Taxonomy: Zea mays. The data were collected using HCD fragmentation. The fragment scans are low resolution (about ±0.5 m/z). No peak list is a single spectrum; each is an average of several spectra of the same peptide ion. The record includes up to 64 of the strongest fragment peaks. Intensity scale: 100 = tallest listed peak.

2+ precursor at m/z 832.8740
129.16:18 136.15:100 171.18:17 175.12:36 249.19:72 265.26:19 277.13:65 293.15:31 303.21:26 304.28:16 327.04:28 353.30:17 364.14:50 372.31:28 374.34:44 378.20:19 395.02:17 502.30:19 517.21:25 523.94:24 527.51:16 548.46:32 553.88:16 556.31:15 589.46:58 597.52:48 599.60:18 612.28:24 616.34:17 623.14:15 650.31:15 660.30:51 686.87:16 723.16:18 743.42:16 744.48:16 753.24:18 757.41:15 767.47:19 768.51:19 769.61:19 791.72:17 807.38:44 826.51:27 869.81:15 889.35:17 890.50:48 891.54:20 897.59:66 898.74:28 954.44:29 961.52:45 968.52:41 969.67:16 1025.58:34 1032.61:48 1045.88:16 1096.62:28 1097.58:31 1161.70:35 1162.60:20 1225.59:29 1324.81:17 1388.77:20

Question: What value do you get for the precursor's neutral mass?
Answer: The neutral mass is 1663.733 Da, from (m/z − 1.00728) × 2.

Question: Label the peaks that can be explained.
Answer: immonium Y = 136.15, a2 = 249.19, b2 = 277.13, y5 = 589.46, y6 = 660.30, y3 = 374.34, y7 = 807.38, y1 = 175.12, y9 = 1025.58, y11 = 1225.59, y8 = 954.44, y10 = 1096.62, y2 = 303.21, a5 = 612.28, y12 = 1388.77, y4 = 502.30

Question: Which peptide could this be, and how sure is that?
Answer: LYYEAAM(ox)M(ox)ASQAQR
Estimated probability: 99%

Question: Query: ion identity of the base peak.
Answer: It is immonium Y at m/z 136.15: the immonium ion of tyrosine.